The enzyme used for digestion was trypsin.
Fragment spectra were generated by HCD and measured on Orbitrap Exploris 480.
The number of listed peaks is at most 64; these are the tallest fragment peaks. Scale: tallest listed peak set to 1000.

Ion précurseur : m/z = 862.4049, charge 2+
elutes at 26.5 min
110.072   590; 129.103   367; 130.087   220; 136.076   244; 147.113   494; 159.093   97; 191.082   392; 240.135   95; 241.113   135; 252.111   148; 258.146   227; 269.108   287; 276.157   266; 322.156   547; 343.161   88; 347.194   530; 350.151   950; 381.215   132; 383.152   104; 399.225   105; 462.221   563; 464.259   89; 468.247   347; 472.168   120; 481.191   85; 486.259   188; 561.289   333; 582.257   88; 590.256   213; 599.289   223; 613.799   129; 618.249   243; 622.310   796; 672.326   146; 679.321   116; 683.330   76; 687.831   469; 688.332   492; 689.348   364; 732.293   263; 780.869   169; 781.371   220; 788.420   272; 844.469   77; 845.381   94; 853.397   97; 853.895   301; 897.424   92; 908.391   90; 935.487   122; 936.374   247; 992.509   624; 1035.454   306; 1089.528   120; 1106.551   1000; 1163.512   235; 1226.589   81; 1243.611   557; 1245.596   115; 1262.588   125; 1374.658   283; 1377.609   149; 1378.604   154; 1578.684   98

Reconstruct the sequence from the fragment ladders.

Precursor m/z = 862.4049, charge = 2+, neutral mass = 1722.795 Da.

y fragments, read from the C-terminus, starting with one water and one proton (19.018):
y1 147.113: +128.095 = K
y2 276.157: +129.044 = E
y3 347.194: +71.037 = A
y4 462.221: +115.027 = D
y5 561.289: +99.068 = V
y6 689.348: +128.059 = Q
y7 788.420: +99.072 = V
y8 935.487: +147.067 = F
y9 992.509: +57.022 = G
y10 1106.551: +114.042 = N
y11 1243.611: +137.060 = H
y12 1374.658: +131.047 = M
From the last y ion to the intact peptide (MH+): 349.14 = possibly W + Y

From the N-terminus, the b series, with one proton (1.007) as its origin:
b2 350.151: +349.144 = possibly W + Y
b3 481.191: +131.040 = M
b4 618.249: +137.058 = H
b5 732.293: +114.044 = N
b 1035.454: +303.161 = possibly F + R
b 1163.512: +128.058 = Q
b 1262.588: +99.076 = V
b 1377.609: +115.021 = D
Final b -> MH+ less water: 328.18 = a gap, not read here

These singly charged ions give only part of the sequence: <349.144>MHNGFVQVDAEK.

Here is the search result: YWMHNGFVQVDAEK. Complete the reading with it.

The gap of 349.144 is YW, calculated 349.143.
Calculated mass 1722.782 Da; observed 1722.795 Da.

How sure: firm
Fragment annotation: 1106.551 y(10), 350.151 b(2), 622.310 y(11)++, 992.509 y(9), 110.072 imm H, 462.221 y(4), 1243.611 y(11), 322.156 a(2), 347.194 y(3), 147.113 y(1), 688.332 y(12)++ 13C, 687.831 y(12)++, 129.103 y(1)-H2O, 689.348 y(6), 468.247 y(8)++, 561.289 y(5), 1035.454 b(8), 853.895 precursor-NH3++, 269.108 internal MH, 1374.658 y(12), 788.420 y(7), 276.157 y(2), 732.293 b(5), 136.076 imm Y, 618.249 b(4), 1163.512 b(9), 258.146 y(2)-H2O, 130.087 y(1)-NH3, 781.371 y(13)++ 13C, 590.256 a(4), 780.869 y(13)++, 1378.604 b(11) 13C, 1377.609 b(11), 252.111 internal HN, 672.326 y(6)-NH3, 241.113 internal MH-CO, 613.799 y(11)-NH3++, 1262.588 b(10), 935.487 y(8), 1089.528 y(10)-NH3, 679.321 y(12)-NH3++, 383.152 internal MHN, 853.397 precursor-H2O++, 159.093 imm W, 343.161 internal QVD, 582.257 b(9)++, 481.191 b(3), 1226.589 y(11)-NH3